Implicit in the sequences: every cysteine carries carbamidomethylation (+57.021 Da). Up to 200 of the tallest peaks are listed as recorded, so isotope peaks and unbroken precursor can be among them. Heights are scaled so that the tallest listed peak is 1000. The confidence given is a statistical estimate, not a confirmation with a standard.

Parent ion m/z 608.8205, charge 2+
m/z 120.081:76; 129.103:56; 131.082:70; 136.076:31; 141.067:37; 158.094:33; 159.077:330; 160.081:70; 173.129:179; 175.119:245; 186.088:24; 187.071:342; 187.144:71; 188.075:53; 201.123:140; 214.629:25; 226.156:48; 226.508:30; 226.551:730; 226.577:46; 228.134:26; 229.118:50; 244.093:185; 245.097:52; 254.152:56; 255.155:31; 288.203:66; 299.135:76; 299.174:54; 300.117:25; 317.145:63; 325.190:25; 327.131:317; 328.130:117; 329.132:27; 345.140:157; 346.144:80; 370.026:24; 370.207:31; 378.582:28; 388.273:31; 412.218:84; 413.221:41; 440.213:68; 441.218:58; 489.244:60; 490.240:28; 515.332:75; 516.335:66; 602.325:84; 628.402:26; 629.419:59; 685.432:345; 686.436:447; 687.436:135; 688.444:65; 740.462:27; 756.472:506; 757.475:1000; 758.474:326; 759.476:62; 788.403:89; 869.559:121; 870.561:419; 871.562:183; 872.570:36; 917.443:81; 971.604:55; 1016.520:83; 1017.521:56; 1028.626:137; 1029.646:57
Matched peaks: 175.119 = y1 +R; 489.244 = y4 +ANE; 602.325 = y5 +I; 788.403 = y6 +W; 917.443 = y7 +E; 1016.520 = y8 +V; 201.123 = b2 +SI; 158.094 = y1-NH3; 173.129 = a2; 1017.521 = y8 iso1
First choice: SIVEWIANER
Certainty: 90%
Modifications: none | Explained intensity: 12% | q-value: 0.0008 | Measured neutral mass: 1215.626 Da | Order not shown by the fragments: S1-I2, A7-E9
Further peaks fit a co-eluting peptide: DAGTIAGLQVLR (2+, m/z 607.35): 187.071 = b2; 244.093 = b3; 288.203 = y2; 345.140 = b4; 515.332 = y4; 685.432 = y6; 756.472 = y7; 869.559 = y8

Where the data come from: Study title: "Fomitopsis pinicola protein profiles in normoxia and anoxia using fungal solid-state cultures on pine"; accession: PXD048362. This one is from Fomitopsis pinicola. Protein digestion was performed with trypsin. Instrument: Orbitrap Exploris 480.